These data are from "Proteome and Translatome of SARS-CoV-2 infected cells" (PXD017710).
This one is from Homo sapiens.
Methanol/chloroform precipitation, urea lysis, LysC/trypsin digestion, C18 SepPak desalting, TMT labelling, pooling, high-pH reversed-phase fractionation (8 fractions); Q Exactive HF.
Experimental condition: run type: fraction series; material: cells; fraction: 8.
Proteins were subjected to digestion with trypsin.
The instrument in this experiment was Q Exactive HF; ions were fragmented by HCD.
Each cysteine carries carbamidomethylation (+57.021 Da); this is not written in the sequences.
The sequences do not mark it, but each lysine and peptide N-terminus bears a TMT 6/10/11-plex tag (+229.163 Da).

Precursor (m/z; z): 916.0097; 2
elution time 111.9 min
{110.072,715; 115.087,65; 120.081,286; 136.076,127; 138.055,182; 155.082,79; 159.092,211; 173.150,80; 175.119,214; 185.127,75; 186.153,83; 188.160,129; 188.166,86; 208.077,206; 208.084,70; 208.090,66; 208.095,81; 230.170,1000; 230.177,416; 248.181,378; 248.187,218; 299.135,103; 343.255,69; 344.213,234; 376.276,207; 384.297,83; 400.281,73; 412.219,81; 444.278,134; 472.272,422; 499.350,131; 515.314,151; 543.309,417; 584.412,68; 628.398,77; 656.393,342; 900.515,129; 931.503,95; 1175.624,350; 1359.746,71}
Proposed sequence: NQALPFPSNITLMR
ID confidence: probable
Modifications: only the fixed ones | Calculated monoisotopic mass: 1830.0025 Da | Share of listed intensity explained: 51% | Bonds covered: 6 of 13 | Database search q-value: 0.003 | Source protein: Telomerase protein component 1 (TEP1, Q99973) | Residues: 582-595 | Species: Homo sapiens | Neutral mass: 1830.005 Da | Residues the ladder does not order: P5-F6, P7-M13
Matched peaks: 120.081 -> imm F | 175.119 -> y1 | 230.170 -> whole tag | 299.135 -> int. PSN | 344.213 -> b1 | 412.219 -> int. PSNI | 444.278 -> a2 | 472.272 -> b2 | 515.314 -> a3 | 543.309 -> b3 | 628.398 -> a4 | 656.393 -> b4 | 900.515 -> b6 | 931.503 -> y8 | 1175.624 -> y10 | 1359.746 -> y12